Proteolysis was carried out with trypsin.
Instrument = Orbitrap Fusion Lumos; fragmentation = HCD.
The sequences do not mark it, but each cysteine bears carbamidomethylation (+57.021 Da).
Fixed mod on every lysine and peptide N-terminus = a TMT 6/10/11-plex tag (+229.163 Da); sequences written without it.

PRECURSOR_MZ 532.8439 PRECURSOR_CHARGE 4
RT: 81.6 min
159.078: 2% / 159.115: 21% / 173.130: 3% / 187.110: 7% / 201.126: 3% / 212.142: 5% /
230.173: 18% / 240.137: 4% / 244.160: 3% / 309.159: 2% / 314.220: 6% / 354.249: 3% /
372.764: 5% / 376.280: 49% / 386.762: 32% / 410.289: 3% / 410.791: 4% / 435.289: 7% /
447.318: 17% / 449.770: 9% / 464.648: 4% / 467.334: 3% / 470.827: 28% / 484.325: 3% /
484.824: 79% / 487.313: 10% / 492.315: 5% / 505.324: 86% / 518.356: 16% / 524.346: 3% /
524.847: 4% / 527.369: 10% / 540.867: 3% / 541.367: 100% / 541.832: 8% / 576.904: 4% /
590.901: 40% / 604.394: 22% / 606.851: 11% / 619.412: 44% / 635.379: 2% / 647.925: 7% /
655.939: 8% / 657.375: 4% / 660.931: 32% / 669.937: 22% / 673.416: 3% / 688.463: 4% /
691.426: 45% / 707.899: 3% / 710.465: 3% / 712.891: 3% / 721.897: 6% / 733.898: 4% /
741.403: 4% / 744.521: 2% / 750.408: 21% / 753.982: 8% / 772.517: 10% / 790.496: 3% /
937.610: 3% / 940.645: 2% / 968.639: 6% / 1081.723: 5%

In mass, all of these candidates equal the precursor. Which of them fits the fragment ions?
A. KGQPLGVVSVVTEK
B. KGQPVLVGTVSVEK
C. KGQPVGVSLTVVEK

It's B: KGQPVLVGTVSVEK.

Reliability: 99%
Matched peaks: 159.078 -> internal-GT, 159.115 -> internal-VS-CO, 173.130 -> internal-TV-CO, 187.110 -> internal-VS, 201.126 -> internal-TV, 230.173 -> whole tag, 244.160 -> y2-H2O²⁺, 314.220 -> b2-NH3²⁺, 376.280 -> y1, 386.762 -> b3²⁺, 435.289 -> b4²⁺, 484.824 -> b5²⁺, 487.313 -> y2-H2O, 505.324 -> y2, 541.367 -> b6²⁺, 590.901 -> b7²⁺, 604.394 -> y3, 619.412 -> b8²⁺, 660.931 -> b9-H2O²⁺, 669.937 -> b9²⁺, 673.416 -> y4-H2O, 691.426 -> y4, 710.465 -> b10-H2O²⁺, 744.521 -> a3, 753.982 -> b11-H2O²⁺, 772.517 -> b3, 790.496 -> y5, 940.645 -> a5, 968.639 -> b5, 1081.723 -> b6